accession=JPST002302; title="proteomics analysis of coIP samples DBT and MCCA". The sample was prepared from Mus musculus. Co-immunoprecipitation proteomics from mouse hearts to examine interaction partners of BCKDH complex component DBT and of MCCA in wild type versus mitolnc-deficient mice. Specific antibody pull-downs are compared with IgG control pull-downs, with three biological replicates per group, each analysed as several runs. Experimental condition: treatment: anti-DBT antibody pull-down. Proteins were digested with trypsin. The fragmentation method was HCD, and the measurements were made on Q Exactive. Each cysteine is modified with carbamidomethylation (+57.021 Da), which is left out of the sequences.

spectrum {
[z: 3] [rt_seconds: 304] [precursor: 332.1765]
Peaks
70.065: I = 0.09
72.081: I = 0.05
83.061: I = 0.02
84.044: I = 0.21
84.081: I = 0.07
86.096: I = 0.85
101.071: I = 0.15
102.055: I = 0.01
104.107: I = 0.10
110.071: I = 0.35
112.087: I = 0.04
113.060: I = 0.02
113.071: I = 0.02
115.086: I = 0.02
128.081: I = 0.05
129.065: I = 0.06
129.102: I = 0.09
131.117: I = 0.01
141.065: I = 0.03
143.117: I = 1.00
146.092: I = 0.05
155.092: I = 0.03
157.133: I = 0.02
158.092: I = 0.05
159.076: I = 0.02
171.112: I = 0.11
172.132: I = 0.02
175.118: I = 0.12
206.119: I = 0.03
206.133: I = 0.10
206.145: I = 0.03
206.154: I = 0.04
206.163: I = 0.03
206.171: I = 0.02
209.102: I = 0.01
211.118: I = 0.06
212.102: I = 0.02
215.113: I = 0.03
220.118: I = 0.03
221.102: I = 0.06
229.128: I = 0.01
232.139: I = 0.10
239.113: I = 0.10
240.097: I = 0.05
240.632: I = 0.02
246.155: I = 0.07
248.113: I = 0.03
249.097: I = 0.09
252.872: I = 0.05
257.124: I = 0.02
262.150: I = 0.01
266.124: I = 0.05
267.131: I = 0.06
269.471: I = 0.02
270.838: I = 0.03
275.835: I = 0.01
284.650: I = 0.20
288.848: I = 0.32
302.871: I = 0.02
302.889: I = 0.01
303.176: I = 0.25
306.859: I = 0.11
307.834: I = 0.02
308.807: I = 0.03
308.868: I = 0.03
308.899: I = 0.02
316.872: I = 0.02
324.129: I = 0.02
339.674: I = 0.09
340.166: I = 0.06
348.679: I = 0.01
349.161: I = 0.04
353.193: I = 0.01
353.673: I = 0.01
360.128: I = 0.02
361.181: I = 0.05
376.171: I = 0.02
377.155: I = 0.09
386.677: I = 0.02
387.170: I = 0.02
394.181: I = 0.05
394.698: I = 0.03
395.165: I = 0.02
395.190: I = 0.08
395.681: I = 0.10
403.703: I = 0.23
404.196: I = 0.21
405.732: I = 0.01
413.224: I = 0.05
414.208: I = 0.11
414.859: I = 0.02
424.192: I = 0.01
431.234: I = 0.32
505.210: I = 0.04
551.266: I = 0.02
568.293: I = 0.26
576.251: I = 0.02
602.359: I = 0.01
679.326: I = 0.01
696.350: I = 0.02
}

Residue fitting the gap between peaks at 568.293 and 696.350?
The interval measures 128.057 and matches glutamine (Q), residue mass 128.059.

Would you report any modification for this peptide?
None.

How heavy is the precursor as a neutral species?
993.508 Da; that is (m/z − 1.00728) times 3.

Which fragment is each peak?
ion	m/z
y1 +R	175.118
y2 +G	232.139
y3 +A	303.176
y4 +Q	431.234
y5 +H	568.293
y5^2	284.650
y6 +Q	696.350
y6^2	348.679
b2 +GL	171.112
y1-NH3	158.092
y2-NH3	215.113
y4-H2O	413.224
y4-NH3	414.208
y5-NH3	551.266
y6-NH3	679.326
y6-NH3^2	340.166
y7-NH3^2	404.196
a2	143.117
internal AG	129.065
internal QQ-CO	229.128
internal QQ	257.124
internal QH	266.124
internal QQH	394.181
imm(Q-NH3)	84.044
imm(L/I)	86.096
imm(Q)	101.071
imm(H)	110.071
imm(R-NH3)	112.087

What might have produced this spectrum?
GLQQHQAGR (confident)